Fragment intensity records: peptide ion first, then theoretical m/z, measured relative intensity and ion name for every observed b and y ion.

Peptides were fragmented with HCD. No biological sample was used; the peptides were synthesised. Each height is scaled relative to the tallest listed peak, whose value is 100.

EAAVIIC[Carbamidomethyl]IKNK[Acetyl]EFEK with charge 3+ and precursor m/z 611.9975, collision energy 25
147.113(2) "y1"
201.087(5) "b2"
272.124(4) "b3"
371.193(1) "b4"
423.224(2) "y3"
539.301(2) "y8^2"
619.316(17) "y9^2"
675.858(53) "y10^2"
732.400(100) "y11^2"
781.934(16) "y12^2"
817.453(22) "y13^2"
836.415(4) "y6"
852.971(2) "y14^2"
964.510(3) "y7"
1077.594(2) "y8"
1237.625(3) "y9"

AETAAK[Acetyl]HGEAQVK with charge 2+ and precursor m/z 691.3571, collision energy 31
147.113(34) "y1"
201.087(35) "b2"
246.181(32) "y2"
302.135(23) "b3"
373.172(14) "b4"
374.240(7) "y3"
384.704(6) "y7^2"
444.209(14) "b5"
445.277(20) "y4"
469.222(2) "b9^2"
469.756(16) "y8^2"
504.741(6) "b10^2"
505.275(23) "y9^2"
540.793(27) "y10^2"
568.770(11) "b11^2"
574.320(6) "y5"
591.317(83) "y11^2"
614.314(13) "b6"
618.304(5) "b12^2"
631.341(65) "y6"
655.839(11) "y12^2"
751.373(24) "b7"
768.400(100) "y7"
808.395(9) "b8"
937.437(21) "b9"
938.505(43) "y8"
1008.474(20) "b10"
1009.543(43) "y9"
1080.580(20) "y10"
1136.533(37) "b11"
1181.627(16) "y11"
1235.601(26) "b12"

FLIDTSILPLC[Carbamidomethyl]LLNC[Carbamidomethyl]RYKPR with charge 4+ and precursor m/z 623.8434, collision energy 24
261.160(21) "b2"
374.244(2) "b3"
497.256(2) "y7^2"
530.618(38) "y12^3"
553.798(2) "y8^2"
568.313(9) "y13^3"
590.318(1) "b5"
610.340(5) "y9^2"
635.018(2) "y15^3"
668.701(6) "y16^3"
677.350(5) "b6"
690.355(10) "y10^2"
707.043(5) "y17^3"
744.738(10) "y18^3"
746.897(7) "y11^2"
773.418(3) "b19^3"
790.435(9) "b7"
795.424(100) "y12^2"
851.966(22) "y13^2"
903.519(3) "b8"
908.508(5) "y14^2"
952.024(6) "y15^2"
1002.548(7) "y16^2"
1060.061(3) "y17^2"

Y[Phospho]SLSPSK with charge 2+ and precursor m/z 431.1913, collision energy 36
147.113(22) "y1"
234.145(39) "y2"
331.069(11) "b2"
331.198(100) "y3"
418.230(51) "y4"
531.314(10) "y5"
618.346(19) "y6"

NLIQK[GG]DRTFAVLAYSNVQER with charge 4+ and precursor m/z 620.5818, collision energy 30
175.119(11) "y1"
228.134(55) "b2"
266.148(2) "y4^2"
304.162(11) "y2"
323.169(3) "y5^2"
341.218(37) "b3"
366.685(5) "y6^2"
432.220(61) "y3"
448.217(9) "y7^2"
469.277(5) "b4"
531.289(40) "y4"
540.278(4) "y9^2"
645.331(57) "y5"
651.352(20) "b10^2"
700.886(45) "b11^2"
732.363(100) "y6"
757.428(22) "b12^2"
792.946(28) "b13^2"
874.478(5) "b14^2"
895.427(51) "y7"
917.994(3) "b15^2"
966.464(26) "y8"
1079.548(4) "y9"
1400.765(3) "b11"

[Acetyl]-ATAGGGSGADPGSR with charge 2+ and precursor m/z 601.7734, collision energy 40
175.119(5) "y1"
215.103(11) "b2"
262.151(1) "y2"
286.140(6) "b3"
343.161(4) "b4"
400.183(2) "b5"
416.225(100) "y4"
457.204(1) "b6"
531.252(1) "y5"
602.289(3) "y6"
659.311(3) "y7"
746.343(2) "y8"
803.364(2) "y9"
860.386(3) "y10"
917.407(7) "y11"
988.444(1) "y12"